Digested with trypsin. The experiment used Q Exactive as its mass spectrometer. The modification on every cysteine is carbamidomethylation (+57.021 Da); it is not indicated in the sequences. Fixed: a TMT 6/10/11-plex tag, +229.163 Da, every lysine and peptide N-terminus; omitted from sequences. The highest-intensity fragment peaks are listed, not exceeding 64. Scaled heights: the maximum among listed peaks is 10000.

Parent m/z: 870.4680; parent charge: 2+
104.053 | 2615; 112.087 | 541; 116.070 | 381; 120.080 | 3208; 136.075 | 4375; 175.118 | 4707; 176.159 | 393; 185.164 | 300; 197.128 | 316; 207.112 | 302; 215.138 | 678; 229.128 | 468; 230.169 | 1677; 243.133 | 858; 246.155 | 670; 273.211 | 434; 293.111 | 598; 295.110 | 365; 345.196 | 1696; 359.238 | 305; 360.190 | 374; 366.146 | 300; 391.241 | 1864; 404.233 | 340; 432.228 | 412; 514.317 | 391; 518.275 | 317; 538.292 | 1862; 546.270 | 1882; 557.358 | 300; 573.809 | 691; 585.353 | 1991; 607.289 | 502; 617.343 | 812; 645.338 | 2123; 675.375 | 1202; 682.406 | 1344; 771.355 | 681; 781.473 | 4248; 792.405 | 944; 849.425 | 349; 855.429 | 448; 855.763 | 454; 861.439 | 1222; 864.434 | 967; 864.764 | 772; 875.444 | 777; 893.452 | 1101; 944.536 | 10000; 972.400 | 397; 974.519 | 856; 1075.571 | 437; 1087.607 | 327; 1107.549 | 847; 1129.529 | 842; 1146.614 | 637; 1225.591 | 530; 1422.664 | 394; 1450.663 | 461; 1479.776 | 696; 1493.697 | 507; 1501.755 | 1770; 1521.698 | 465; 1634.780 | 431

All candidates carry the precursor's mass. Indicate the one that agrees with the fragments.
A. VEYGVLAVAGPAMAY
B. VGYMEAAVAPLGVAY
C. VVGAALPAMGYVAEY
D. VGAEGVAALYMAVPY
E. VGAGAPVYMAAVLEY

The answer is E. Compare the matched b and y ions: 0 for A, 0 for B, 0 for C, 0 for D and 7 for E.

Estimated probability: 99%
Interpreted peaks: b4 = 514.317 | b5 +A = 585.353 | b6 +P = 682.406 | b7 +V = 781.473 | b8 +Y = 944.536 | b9 +M = 1075.571 | b10 +A = 1146.614 | y2-H2O = 293.111 | a5 = 557.358 | PVY internal = 360.190 | YMA internal = 366.146 | imm(M) = 104.053 | imm(Y) = 136.075 | cleaved tag = 230.169